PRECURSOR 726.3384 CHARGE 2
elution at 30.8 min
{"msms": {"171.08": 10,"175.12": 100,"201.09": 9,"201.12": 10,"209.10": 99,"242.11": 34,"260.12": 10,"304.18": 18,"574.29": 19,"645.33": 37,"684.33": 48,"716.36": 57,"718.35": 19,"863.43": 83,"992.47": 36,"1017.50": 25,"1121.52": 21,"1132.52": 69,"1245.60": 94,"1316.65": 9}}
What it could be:
1. STAAEEFAAAQAER (fairly high)
Modifications: none | Calculated monoisotopic mass: 1450.6688 Da | Matched intensity: 52% | Backbone bonds with an ion: 8 of 13 | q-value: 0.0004 | Residues whose order the peaks leave open: S1-A3, A10-E13
Explained peaks: 175.12 = y1, 863.43 = y8, 716.36 = y7, 645.33 = y6, 992.47 = y9, 242.11 = b3-H2O, 1121.52 = y10, 574.29 = y5, 260.12 = b3, 171.08 = b2-H2O, 201.09 = int(AE)

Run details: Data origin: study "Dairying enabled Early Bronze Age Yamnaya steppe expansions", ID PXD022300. Conditions of this sample: organism: Homo sapiens; material: dental calculus (ancient). Digestion protease: trypsin. Spectrometer: Q Exactive HF.